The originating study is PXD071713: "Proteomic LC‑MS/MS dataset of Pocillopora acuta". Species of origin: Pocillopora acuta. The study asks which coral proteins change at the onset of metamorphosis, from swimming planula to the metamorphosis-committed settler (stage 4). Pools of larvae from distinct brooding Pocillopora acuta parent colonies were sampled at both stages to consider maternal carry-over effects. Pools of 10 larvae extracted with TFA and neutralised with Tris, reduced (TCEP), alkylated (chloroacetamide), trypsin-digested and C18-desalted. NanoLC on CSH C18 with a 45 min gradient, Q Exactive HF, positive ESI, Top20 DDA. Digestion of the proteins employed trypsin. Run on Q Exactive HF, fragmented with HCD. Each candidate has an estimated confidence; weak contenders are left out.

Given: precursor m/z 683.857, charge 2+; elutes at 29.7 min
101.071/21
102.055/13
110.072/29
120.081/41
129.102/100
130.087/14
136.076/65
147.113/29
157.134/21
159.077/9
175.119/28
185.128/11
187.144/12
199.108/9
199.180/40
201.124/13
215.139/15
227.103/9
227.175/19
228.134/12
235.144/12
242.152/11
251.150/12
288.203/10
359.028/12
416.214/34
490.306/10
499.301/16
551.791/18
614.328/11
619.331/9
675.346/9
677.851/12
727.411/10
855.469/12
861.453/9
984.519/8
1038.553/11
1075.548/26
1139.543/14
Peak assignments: 102.055 -> immonium E | 129.102 -> y1-18 | 130.087 -> y1-17 | 136.076 -> immonium Y | 147.113 -> y1 | 416.214 -> b7-18(2+) | 619.331 -> y5 | 675.346 -> precursor-17(2+) | 861.453 -> y7 | 1075.548 -> y9
Putative peptide: YKDVLETLEEK (0.90)
Modified residues: none
Monoisotopic mass: 1365.7028 Da
Intensity explained: 40%
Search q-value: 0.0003
Measured neutral mass: 1365.699 Da
Residues whose order the peaks leave open: Y1-K2, D3-V4, L5-E6, T7-E10